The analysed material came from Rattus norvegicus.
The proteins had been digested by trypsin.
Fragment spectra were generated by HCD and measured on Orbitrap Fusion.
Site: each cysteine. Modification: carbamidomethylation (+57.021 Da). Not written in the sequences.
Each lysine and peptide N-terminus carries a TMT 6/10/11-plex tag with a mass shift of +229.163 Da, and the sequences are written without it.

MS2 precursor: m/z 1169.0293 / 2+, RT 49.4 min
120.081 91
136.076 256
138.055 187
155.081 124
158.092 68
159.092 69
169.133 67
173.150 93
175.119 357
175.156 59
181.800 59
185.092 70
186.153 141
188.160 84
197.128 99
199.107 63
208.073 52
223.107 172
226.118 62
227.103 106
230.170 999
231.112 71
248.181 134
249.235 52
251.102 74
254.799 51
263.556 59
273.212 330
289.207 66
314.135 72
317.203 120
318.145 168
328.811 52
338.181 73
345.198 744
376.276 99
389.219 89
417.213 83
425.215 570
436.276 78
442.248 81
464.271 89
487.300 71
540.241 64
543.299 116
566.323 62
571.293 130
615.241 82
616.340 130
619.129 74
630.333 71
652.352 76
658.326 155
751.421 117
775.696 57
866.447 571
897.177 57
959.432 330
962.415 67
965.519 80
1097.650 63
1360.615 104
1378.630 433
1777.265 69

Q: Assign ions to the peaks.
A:
m/z 175.119: y1+ +R
m/z 338.181: y2+ +Y
m/z 425.215: y3+ +S
m/z 540.241: y4+ +D
m/z 962.415: y8+
m/z 1378.630: y12+
m/z 345.198: b1+ +D
m/z 442.248: b2+ +P
m/z 571.293: b3+ +E
m/z 658.326: b4+ +S
m/z 959.432: b6+ +WD
m/z 158.092: y1-NH3+
m/z 1360.615: y12-H2O+
m/z 317.203: a1+
m/z 543.299: a3+
m/z 630.333: a4+
m/z 155.081: int. PG
m/z 199.107: int. PE-CO
m/z 223.107: int. SY-CO
m/z 227.103: int. PE
m/z 251.102: int. SY
m/z 314.135: int. PES
m/z 318.145: int. PGY
m/z 417.213: int. PGYV
m/z 615.241: int. PESWD
m/z 120.081: imm(F)
m/z 136.076: imm(Y)
m/z 159.092: imm(W)
m/z 230.170: whole tag

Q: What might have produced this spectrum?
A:
1) DPESWDPGYVSSFTDSYR (secure, 99%)

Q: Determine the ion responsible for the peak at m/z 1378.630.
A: Peak m/z 1378.630 -> y12+: the last 12 residues (PGYVSSFTDSYR), charge 1+.

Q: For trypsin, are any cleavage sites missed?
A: Zero missed sites.